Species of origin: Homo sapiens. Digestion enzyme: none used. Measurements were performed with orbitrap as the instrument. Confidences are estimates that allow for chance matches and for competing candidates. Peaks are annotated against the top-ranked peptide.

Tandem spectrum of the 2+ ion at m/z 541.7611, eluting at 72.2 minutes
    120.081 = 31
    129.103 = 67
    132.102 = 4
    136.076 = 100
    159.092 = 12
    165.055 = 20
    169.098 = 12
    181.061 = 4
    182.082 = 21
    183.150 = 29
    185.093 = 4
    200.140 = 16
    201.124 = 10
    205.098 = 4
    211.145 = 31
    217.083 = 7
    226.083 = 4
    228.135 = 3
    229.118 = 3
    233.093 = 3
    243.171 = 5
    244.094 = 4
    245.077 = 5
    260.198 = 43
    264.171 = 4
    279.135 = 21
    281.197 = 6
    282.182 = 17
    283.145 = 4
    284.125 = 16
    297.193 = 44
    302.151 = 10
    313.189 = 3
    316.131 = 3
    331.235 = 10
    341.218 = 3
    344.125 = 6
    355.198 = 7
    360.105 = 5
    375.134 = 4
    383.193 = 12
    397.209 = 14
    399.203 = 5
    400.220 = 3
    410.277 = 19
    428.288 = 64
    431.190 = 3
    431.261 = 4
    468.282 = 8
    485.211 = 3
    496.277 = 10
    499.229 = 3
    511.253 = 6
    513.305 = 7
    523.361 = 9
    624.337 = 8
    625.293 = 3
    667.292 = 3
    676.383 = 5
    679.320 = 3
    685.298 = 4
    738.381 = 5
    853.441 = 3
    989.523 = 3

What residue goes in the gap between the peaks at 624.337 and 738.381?
The spacing comes out at 114.044. That corresponds to asparagine (N), residue mass 114.043.

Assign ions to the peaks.
182.082 is y1, 211.145 is b2, 282.182 is b3, 397.209 is b4, 496.277 is b5, 624.337 is b6, 738.381 is b7, 264.171 is b3-H2O, 183.150 is a2, 468.282 is a5, 284.125 is internal-PAD, 383.193 is internal-PADV, 511.253 is internal-PADVQ, 625.293 is internal-PADVQN, 136.076 is immonium Y

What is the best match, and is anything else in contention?
LPADVQNYY
Match probability: 99%

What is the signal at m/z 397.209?
m/z: 397.209 | Ion: b4 | Description: the first 4 residues (LPAD), charge 1+